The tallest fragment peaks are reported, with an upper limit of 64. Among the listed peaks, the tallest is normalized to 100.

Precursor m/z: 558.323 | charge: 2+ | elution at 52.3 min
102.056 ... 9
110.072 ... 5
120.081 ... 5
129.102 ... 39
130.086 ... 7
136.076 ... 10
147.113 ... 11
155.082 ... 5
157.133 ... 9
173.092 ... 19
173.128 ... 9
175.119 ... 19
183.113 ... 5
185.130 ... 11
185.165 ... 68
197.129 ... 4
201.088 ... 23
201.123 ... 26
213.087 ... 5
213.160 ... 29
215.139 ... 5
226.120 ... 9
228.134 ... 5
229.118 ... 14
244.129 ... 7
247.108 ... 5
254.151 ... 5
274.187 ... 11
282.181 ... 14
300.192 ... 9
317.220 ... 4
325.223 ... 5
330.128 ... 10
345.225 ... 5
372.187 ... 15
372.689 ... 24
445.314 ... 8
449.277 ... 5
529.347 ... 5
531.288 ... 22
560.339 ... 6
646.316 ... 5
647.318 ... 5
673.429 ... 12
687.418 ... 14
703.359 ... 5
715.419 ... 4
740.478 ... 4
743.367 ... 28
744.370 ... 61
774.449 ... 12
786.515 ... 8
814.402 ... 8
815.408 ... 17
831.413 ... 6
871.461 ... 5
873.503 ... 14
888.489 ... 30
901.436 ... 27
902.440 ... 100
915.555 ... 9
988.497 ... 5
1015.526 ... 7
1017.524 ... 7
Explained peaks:
m/z 147.113: y_1
m/z 317.220: y_3
m/z 445.314: y_4
m/z 560.339: y_5
m/z 673.429: y_6
m/z 786.515: y_7
m/z 915.555: y_8
m/z 201.088: b_2
m/z 330.128: b_3
m/z 129.102: y_1-H2O
m/z 130.086: y_1-NH3
m/z 300.192: y_3-NH3
m/z 449.277: y_8-H2O++
m/z 173.092: a_2
m/z 102.056: immonium E
Hits: {"AEEILDKGLK": "90%"}
Modifications: none
Elemental formula: C49H86N12O17
Monoisotopic mass: 1114.6234 Da
Share of listed intensity explained: 20%
From protein: Large ribosomal subunit protein uL5 (DPMN_069290, A0A9D3Z382)
Precursor neutral mass: 1114.631 Da
Order not fixed by the main ion series: A1-E2, G8-L9
Apparently also in the isolation window: VLSAPDQEVR/2 at m/z 557.30, with y_1 175.119, b_2 213.160, y_2 274.187, y_4 531.288, y_5 646.316, y_6 743.367, y_8 901.436

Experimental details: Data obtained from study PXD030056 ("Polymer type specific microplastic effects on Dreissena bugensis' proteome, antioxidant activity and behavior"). In terms of species, the sample is from Dreissena rostriformis bugensis. Sample details: material: digestive gland. Protease for the digest: trypsin. Recorded on Q Exactive HF-X.